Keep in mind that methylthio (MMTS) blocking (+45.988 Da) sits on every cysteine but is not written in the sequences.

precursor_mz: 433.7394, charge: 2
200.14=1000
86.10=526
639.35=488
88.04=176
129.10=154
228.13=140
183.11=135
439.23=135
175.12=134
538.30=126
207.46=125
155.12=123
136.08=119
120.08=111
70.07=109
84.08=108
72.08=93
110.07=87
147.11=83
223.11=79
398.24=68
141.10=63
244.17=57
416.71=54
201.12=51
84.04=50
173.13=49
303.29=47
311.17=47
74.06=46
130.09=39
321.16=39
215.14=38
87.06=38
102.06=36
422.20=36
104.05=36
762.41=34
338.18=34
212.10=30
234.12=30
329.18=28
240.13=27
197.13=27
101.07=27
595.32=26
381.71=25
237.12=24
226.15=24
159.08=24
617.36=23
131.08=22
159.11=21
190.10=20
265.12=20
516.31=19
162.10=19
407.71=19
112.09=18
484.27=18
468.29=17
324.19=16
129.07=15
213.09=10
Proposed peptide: SLQSLYR
Estimated probability: 0.85
Other candidates: something else, probability 0.15
Chemical formula: C38H63N11O12 | Calculated monoisotopic mass: 865.4658 Da | Share of listed intensity explained: 26% | Cleavages seen: 4 of 6 | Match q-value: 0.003 | Protein: Transcription factor RFX3 (Rfx3, P48381) | Residues: 352-358 | Protein's organism: Mus musculus | Neutral mass: 865.464 Da | Stretches of unproven order: S1-L2, S4-L5
Peaks accounted for:
200.14=1000 <unassigned>
86.10=526 <Imm-L/I>
639.35=488 <unassigned>
88.04=176 <unassigned>
129.10=154 <unassigned>
228.13=140 <unassigned>
183.11=135 <b2-H2O>
439.23=135 <unassigned>
175.12=134 <y1>
538.30=126 <y4>
207.46=125 <unassigned>
155.12=123 <unassigned>
136.08=119 <Imm-Y>
120.08=111 <unassigned>
70.07=109 <unassigned>
84.08=108 <unassigned>
72.08=93 <unassigned>
110.07=87 <unassigned>
147.11=83 <unassigned>
223.11=79 <unassigned>
398.24=68 <unassigned>
141.10=63 <unassigned>
244.17=57 <unassigned>
416.71=54 <unassigned>
201.12=51 <b2>
84.04=50 <Imm-Q-NH3>
173.13=49 <a2>
303.29=47 <unassigned>
311.17=47 <b3-H2O>
74.06=46 <unassigned>
130.09=39 <unassigned>
321.16=39 <y2-NH3>
215.14=38 <unassigned>
87.06=38 <unassigned>
102.06=36 <unassigned>
422.20=36 <unassigned>
104.05=36 <unassigned>
762.41=34 <y6-NH3>
338.18=34 <y2>
212.10=30 <unassigned>
234.12=30 <unassigned>
329.18=28 <b3>
240.13=27 <unassigned>
197.13=27 <unassigned>
101.07=27 <Imm-Q>
595.32=26 <unassigned>
381.71=25 <y6-NH3^2>
237.12=24 <unassigned>
226.15=24 <unassigned>
159.08=24 <unassigned>
617.36=23 <unassigned>
131.08=22 <unassigned>
159.11=21 <unassigned>
190.10=20 <unassigned>
265.12=20 <unassigned>
516.31=19 <unassigned>
162.10=19 <unassigned>
407.71=19 <unassigned>
112.09=18 <Imm-R-NH3>
484.27=18 <unassigned>
468.29=17 <unassigned>
324.19=16 <unassigned>
129.07=15 <unassigned>
213.09=10 <unassigned>

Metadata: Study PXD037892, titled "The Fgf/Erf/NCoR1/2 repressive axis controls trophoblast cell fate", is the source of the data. Source species: Mus musculus. Experimental condition: strain: TSGFP trophoblast stem cell line; material: trophoblast stem cells; genotype: Tbl1x-3xFlag overexpression; treatment: PD0325901; dose: 3 µM; extract: anti-FLAG co-immunoprecipitation of nuclear extract, on-bead digest; method: Q Exactive HF. Protease: trypsin. The spectra were recorded with HCD fragmentation.